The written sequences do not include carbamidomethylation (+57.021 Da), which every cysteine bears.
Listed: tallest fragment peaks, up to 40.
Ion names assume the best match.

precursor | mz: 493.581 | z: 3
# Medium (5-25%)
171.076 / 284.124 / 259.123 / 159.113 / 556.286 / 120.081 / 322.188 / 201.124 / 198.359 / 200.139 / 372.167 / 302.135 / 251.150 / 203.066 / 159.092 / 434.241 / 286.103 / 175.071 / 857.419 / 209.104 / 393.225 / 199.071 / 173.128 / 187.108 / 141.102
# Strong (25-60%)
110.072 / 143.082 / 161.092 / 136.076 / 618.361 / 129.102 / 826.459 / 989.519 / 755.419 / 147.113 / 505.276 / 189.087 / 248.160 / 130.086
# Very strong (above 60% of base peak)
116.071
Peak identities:
  110.072 immonium H
  116.071 y2-NH3^2+
  129.102 y1-H2O
  130.086 y1-NH3
  136.076 immonium Y
  147.113 y1
  159.092 immonium W
  159.113 int(SV-CO)
  161.092 a2
  171.076 b2-H2O
  175.071 int(DS-CO)
  187.108 int(SV)
  189.087 b2
  203.066 int(DS)
  209.104 int(AH)
  248.160 y2
  251.150 int(HL)
  284.124 int(DSV-H2O)
  286.103 b3-H2O
  302.135 int(DSV)
  322.188 int(AHL)
  372.167 int(YAH)
  393.225 int(AHLA)
  434.241 y3
  505.276 y4
  618.361 y5
  755.419 y6
  826.459 y7
  989.519 y8
Shortlist:
#1 STDSVYAHLAWTK 99%
Chemical formula: C67H99N17O21
Calculated monoisotopic mass: 1477.7201 Da
Matched intensity: 81%
Bonds covered: 9 of 12
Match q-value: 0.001
Measured neutral mass: 1477.721 Da
Cleavage: one end was not made by the enzyme

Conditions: The sample originates from Schistosoma mansoni. Sample conditions: material: esophageal fragment; time: adult, 45 days after mouse infection. Proteolysis was carried out with trypsin.